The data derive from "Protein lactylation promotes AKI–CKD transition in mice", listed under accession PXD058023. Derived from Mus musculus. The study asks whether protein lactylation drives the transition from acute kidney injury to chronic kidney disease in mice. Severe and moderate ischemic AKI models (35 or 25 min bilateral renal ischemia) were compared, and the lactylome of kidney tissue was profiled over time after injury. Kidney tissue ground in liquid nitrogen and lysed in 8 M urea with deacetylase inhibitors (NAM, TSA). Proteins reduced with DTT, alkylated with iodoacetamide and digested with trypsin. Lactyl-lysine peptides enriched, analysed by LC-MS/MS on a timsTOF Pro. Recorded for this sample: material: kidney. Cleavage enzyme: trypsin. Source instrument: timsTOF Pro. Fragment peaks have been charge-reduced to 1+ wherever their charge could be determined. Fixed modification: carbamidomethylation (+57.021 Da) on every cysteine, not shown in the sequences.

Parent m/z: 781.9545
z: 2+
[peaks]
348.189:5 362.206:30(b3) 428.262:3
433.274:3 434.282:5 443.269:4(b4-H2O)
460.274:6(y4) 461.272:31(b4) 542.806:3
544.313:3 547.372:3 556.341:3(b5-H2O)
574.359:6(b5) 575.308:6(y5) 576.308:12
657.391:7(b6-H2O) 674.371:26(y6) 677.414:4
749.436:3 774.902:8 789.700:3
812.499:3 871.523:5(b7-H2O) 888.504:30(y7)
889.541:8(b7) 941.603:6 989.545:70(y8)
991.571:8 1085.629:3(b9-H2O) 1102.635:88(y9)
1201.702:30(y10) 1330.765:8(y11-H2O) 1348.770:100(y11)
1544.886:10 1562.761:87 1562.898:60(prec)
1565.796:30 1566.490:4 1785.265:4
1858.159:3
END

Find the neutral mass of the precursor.
Subtract 1.00728 from the m/z and multiply the result by 2: 1561.894 Da.

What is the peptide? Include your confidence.
- TIFVLTK(hib)VDLAEK: high

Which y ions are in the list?
y4, y5, y6, y7, y8, y9, y10 and y11.

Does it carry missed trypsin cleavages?
No site was missed.

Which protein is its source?
Dynamin-like GTPase OPA1, mitochondrial (Opa1, P58281), residues 462 to 474; number of other genes with the same peptide: 1.

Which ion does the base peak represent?
Peak at m/z 1348.770, assigned y11: the last 11 residues (FVLTKVDLAEK), charge 1+.